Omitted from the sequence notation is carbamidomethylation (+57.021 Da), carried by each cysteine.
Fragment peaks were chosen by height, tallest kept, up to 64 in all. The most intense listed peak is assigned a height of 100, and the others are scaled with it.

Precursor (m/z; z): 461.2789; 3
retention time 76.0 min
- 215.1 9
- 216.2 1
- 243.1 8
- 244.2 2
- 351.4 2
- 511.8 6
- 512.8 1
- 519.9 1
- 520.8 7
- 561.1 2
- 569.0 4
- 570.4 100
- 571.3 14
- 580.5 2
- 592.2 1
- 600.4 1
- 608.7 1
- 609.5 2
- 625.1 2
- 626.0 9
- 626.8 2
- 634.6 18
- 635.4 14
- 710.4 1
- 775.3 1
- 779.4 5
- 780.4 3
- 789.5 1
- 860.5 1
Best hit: IEVEK[+4.0251]PFAIAK[+4.0251]E
Probability: 80%
Competing matches: anything else [20%]
Precursor neutral mass: 1380.815 Da
Fragment assignments: y7 (779.4) | y9^2 (520.8) | y10^2 (570.4) | y11^2 (634.6) | b2 (243.1) | y9-H2O^2 (511.8) | y11-H2O^2 (626.0) | a2 (215.1) | y7 isotope (780.4)

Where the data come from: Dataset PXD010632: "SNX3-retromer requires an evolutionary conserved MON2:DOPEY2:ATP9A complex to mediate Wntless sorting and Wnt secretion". Organism of origin: Homo sapiens. Sample conditions: strain: RPE-1; material: cell lysate; extract: GFP nanotrap immunoprecipitation; silac channels: GFP (light), GFP-SNX3 (medium), GFP-SNX12 (heavy). Digestion was done with trypsin. The measurements used LTQ Orbitrap Velos as the mass spectrometer and CID for fragmentation. Fragments were measured at unit resolution, so match them within 0.5 m/z.